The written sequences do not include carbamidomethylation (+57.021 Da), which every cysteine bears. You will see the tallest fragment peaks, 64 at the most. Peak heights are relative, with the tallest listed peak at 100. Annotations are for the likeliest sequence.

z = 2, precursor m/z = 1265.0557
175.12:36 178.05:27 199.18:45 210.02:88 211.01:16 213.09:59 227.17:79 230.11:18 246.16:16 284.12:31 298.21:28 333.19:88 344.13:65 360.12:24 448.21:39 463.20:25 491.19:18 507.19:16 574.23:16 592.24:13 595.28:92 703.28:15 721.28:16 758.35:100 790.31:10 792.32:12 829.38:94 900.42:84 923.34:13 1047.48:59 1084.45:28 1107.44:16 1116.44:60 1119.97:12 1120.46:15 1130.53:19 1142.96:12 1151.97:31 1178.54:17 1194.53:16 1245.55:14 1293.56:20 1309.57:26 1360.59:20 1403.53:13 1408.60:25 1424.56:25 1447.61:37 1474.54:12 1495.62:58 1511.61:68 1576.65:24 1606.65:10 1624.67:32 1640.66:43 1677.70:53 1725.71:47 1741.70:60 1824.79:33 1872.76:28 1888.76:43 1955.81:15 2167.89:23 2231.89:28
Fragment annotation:
175.12  y1 +R
246.16  y2 +A
333.19  y3 +S
448.21  y4 +D
595.28  y5 +F
758.35  y6 +Y
829.38  y7 +A
900.42  y8 +A
1047.48  y9 +F
1178.54  y10 +M
1293.56  y11 +D
1408.60  y12 +D
1495.62  y13 +S
1624.67  y14 +E
1725.71  y15 +T
1872.76  y16 +F
2231.89  y19 +PDM[Oxidation]
1116.44  y19^2+
1151.97  y20^2+ +A
227.17  b2 +IL
298.21  b3 +A
1606.65  y14-H2O
1955.81  y17-CH4SO
2167.89  y19-CH4SO
1084.45  y19-CH4SO^2+
1107.44  y19-H2O^2+
1119.97  y20-CH4SO^2+
1142.96  y20-H2O^2+
199.18  a2
213.09  internal-PD
284.12  internal-APD
360.12  internal-PDM[Oxidation]
507.19  internal-PDM[Oxidation]F
1120.46  y20-CH4SO^2+ 13C
Putative peptide: ILAPDM[Oxidation]FTESDDMFAAYFDSAR
Assignment confidence: low, 60%
Alternatives: ILAPDMFTESDDM[Oxidation]FAAYFDSAR, very low, 35%
Protein: Serine/threonine-protein kinase PRP4 homolog (Prp4k, Q61136)
Organism: Mus musculus
Precursor neutral mass: 2528.097 Da

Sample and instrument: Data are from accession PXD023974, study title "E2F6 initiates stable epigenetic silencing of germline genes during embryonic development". Source organism: Mus musculus. Conditions of this sample: strain: E14TG2a embryonic stem cells; material: nuclear extract; genotype: 3xHA-E2F6 expressing; treatment: anti-HA immunoprecipitation. MS/MS acquired on Q Exactive Plus.